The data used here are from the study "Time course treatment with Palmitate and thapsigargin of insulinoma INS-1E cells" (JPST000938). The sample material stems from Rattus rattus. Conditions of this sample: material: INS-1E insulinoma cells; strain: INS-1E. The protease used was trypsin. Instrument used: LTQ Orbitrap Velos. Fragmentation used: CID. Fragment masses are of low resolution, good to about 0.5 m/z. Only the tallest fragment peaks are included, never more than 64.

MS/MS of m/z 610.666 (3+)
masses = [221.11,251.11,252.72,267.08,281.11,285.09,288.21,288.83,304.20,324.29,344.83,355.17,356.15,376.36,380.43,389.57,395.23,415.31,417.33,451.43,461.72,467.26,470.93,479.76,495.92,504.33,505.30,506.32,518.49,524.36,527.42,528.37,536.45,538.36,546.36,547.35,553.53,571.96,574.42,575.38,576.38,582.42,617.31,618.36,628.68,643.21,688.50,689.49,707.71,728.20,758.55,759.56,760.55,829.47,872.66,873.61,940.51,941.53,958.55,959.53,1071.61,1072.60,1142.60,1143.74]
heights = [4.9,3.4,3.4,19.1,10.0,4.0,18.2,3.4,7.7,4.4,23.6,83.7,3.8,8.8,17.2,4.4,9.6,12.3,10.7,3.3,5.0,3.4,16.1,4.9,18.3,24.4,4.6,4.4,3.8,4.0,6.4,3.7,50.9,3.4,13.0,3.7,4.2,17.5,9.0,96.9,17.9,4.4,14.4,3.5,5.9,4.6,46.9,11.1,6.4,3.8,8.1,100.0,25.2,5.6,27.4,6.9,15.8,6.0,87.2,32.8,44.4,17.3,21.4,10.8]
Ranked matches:
- [iTRAQ8plex]-AQALAIETE[Dehydrated]AELER, 0.55
- [iTRAQ8plex]-AQALAIET[Dehydrated]EAELER, 0.30
Positional isomers that this scan does not fully resolve.
Protein match: Major vault protein (Mvp, Q62667); Location: 748-761; Measured neutral mass: 1828.976 Da
Interpreted peaks (best match): 759.56 b5, 575.38 b3, 958.55 y8, 536.45 y9++, 688.50 b4, 1071.61 y9, 959.53 y8 13C, 872.66 b6, 760.55 b5 13C, 504.33 b2, 344.83 b4++, 1142.60 y10, 288.21 b3++, 576.38 b3 13C, 571.96 y10++, 1072.60 y9 13C, 380.43 b5++, 470.93 y8-H2O++, 940.51 y8-H2O, 617.31 y5, 546.36 y4, 415.31 y7++, 689.49 b4 13C, 1143.74 y10 13C, 417.33 y3, 376.36 b1, 304.20 y2, 873.61 b6 13C, 527.42 y9-H2O++, 628.68 y11++, 829.47 y7, 479.76 y8++, 505.30 b2 13C, 618.36 y5 13C